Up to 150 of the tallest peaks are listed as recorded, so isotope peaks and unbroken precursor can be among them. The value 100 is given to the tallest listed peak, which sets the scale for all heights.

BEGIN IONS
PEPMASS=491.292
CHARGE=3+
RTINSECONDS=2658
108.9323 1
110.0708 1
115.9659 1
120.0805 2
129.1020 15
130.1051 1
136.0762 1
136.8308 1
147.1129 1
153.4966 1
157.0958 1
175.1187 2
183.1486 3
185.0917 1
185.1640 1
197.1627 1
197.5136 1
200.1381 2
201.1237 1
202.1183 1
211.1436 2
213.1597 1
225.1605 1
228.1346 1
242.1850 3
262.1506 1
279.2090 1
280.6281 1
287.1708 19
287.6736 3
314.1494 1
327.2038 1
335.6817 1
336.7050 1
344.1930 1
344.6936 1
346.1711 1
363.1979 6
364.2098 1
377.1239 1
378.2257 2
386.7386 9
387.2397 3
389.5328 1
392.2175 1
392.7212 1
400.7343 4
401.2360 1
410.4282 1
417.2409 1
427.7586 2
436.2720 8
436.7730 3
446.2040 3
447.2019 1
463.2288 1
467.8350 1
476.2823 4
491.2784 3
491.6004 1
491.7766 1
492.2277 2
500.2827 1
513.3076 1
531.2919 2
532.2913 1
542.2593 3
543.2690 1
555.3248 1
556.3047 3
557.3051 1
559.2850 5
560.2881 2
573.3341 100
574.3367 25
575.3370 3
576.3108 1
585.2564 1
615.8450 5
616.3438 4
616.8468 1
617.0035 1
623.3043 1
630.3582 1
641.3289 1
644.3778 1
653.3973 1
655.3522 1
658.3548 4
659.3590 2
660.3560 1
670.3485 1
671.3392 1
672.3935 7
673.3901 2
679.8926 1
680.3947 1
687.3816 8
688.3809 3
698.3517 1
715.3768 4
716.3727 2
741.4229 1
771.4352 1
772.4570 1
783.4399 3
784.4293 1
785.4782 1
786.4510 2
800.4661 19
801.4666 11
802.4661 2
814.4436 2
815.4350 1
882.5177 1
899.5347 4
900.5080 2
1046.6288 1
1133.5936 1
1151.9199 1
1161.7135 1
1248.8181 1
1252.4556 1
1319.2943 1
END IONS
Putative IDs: {"IKPSFNIVPLTSR": "99%"}
Share of listed intensity explained: 70%; Bond coverage: 10 of 12; Precursor neutral mass: 1470.854 Da; Stretches of unproven order: P3-F5
Peak assignments: 175.1187 -> y1, 262.1506 -> y2, 363.1979 -> y3, 476.2823 -> y4, 336.7050 -> y6(2+), 615.8450 -> y11(2+), 679.8926 -> y12(2+), 242.1850 -> b2, 573.3341 -> b5, 287.1708 -> b5(2+), 687.3816 -> b6, 344.1930 -> b6(2+), 800.4661 -> b7, 400.7343 -> b7(2+), 899.5347 -> b8, 346.1711 -> y3-17, 225.1605 -> b2-17, 555.3248 -> b5-18, 670.3485 -> b6-17, 335.6817 -> b6-17(2+), 783.4399 -> b7-17, 157.0958 -> internal PS-28, 183.1486 -> internal PL-28, 185.0917 -> internal PS, 185.1640 -> internal IV-28, 200.1381 -> internal NI-28, 211.1436 -> internal PL, 213.1597 -> internal IV, 228.1346 -> internal NI, 327.2038 -> internal NIV, 446.2040 -> internal PSFN, 559.2850 -> internal PSFNI, 658.3548 -> internal PSFNIV, 120.0805 -> Imm-F, 287.6736 -> b5(2+) M+1, 344.6936 -> b6(2+) M+1, 401.2360 -> b7(2+) M+1, 560.2881 -> internal PSFNI M+1, 574.3367 -> b5 M+1, 575.3370 -> b5 M+2, 616.3438 -> y11(2+) M+1, 616.8468 -> y11(2+) M+2, 659.3590 -> internal PSFNIV M+1, 680.3947 -> y12(2+) M+1, 688.3809 -> b6 M+1, 801.4666 -> b7 M+1, 802.4661 -> b7 M+2

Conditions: Conditions of this sample: run type: standard. Dissociation method: HCD. Origin: chemical peptide synthesis.